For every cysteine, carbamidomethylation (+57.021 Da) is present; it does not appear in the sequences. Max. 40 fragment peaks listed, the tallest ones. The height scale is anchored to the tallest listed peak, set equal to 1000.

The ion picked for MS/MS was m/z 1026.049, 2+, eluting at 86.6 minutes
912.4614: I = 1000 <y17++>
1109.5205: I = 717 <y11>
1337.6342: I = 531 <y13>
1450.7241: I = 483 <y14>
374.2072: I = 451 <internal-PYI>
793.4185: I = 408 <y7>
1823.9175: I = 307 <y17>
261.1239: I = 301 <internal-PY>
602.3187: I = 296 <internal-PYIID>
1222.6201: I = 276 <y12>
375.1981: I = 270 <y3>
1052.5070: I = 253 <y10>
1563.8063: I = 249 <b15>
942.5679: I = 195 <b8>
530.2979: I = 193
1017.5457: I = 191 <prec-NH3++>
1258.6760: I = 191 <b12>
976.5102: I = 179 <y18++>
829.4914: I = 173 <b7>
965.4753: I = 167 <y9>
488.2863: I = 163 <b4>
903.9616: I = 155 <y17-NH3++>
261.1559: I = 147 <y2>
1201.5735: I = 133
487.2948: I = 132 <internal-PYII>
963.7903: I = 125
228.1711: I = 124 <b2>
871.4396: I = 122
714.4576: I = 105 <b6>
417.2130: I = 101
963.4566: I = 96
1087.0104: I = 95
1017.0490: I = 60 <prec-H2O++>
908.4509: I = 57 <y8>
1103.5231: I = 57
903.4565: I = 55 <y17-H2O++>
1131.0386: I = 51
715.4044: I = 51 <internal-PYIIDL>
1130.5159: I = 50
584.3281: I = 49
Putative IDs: {"VKPYIIDLGSGN[+0.9840]GTFLNNK": "firm, 99%"}
Modifications: deamidation on N12; Molecular formula: C93H147N23O29; Monoisotopic mass: 2050.0735 Da; Share of listed intensity explained: 88%; Backbone bonds with an ion: 14 of 18; From protein: Smad nuclear-interacting protein 1 (SNIP1, Q8TAD8); Species: Homo sapiens

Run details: Source organism: Homo sapiens. The proteins were cleaved with trypsin. Fragmentation = HCD.